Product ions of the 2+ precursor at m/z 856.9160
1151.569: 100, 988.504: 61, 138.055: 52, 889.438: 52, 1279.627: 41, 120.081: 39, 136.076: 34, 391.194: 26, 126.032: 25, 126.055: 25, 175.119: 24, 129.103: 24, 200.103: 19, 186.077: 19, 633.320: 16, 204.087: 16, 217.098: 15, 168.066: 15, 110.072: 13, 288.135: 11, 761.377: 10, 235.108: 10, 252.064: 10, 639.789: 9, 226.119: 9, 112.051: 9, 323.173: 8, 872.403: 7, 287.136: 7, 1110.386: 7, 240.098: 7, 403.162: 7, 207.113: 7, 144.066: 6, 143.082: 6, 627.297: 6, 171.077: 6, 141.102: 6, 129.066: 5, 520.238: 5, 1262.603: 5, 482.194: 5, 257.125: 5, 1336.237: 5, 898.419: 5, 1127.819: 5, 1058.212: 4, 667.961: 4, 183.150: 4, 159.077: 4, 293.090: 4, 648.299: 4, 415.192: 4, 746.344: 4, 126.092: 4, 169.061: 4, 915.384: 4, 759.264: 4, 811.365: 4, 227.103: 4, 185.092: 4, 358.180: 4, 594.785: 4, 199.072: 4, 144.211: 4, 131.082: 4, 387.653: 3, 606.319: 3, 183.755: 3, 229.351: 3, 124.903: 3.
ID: FSAQQYVQQLESER
Confidence in the match: secure, 99%
Close rivals: n/a
PTMs: none
Molecular formula: C74H113N21O26
Theoretical neutral mass: 1711.8166 Da
Mass error: +0.5 ppm
Bonds covered: 10 of 13
Fragment matches: 120.081 -> imm. F, 131.082 -> internal SA-CO, 136.076 -> imm. Y, 159.077 -> internal SA, 175.119 -> y1, 200.103 -> internal AQ, 207.113 -> a2, 217.098 -> b2-H2O, 235.108 -> b2, 257.125 -> internal QQ, 287.136 -> y2-NH3, 288.135 -> b3-H2O, 391.194 -> y3, 415.192 -> internal SAQQ, 520.238 -> y4, 633.320 -> y5, 761.377 -> y6, 872.403 -> y7-NH3, 889.438 -> y7, 988.504 -> y8, 1151.569 -> y9, 1262.603 -> y10-NH3, 1279.627 -> y10

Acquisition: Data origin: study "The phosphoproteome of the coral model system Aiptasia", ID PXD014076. Taxonomy: Exaiptasia diaphana. Sample conditions: material: whole anemones; extract: TiO2 phosphopeptide enrichment after high pH fractionation. For digestion, trypsin was used. Charge deconvolution was applied to those fragments whose charge was readable.